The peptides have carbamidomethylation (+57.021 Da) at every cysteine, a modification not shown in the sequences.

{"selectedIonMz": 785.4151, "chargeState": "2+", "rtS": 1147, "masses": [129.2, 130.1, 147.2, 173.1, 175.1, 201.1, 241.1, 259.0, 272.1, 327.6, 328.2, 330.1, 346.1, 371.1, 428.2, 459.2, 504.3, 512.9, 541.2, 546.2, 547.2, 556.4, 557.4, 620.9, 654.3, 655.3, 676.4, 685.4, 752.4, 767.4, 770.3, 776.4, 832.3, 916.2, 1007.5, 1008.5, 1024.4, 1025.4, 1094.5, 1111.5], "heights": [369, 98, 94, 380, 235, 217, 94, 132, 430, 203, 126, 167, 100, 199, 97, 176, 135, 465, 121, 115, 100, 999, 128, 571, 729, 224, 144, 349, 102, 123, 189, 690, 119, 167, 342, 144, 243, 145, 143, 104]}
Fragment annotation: 173.1 [a2], 175.1 [y1], 201.1 [b2], 272.1 [y2], 330.1 [b3], 428.2 [y3], 459.2 [b4], 512.9 [y9^2+], 541.2 [y4], 546.2 [b5], 556.4 [y10^2+], 620.9 [y11^2+], 654.3 [y5], 655.3 [y5 iso1], 685.4 [y12^2+], 752.4 [y6-17], 776.4 [prec-18^2+], 916.2 [b9], 1024.4 [y9], 1025.4 [y9 iso1], 1094.5 [y10-17], 1111.5 [y10]
Candidates, best first:
- SLEESPSADLLRPR - high
Modifications: none
Chemical formula: C66H112N20O24
Precursor mass error: -0.1 ppm
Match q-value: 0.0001
From protein: LD15904p (pzg, Q9VP57)
Protein's organism: Drosophila melanogaster
Observed mass: 1568.816 Da

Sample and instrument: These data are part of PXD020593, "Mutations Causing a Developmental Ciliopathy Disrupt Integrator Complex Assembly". Species listed for the study: Drosophila melanogaster and Homo sapiens. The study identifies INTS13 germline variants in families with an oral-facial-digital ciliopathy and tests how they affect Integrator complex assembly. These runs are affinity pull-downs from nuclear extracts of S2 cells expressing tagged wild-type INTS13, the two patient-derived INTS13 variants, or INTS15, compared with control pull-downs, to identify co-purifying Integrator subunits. Conditions of this sample: strain: S2. The peptides result from digestion with trypsin. Instrument for these spectra: Orbitrap Fusion. Expect fragment mass errors of up to 0.5 m/z.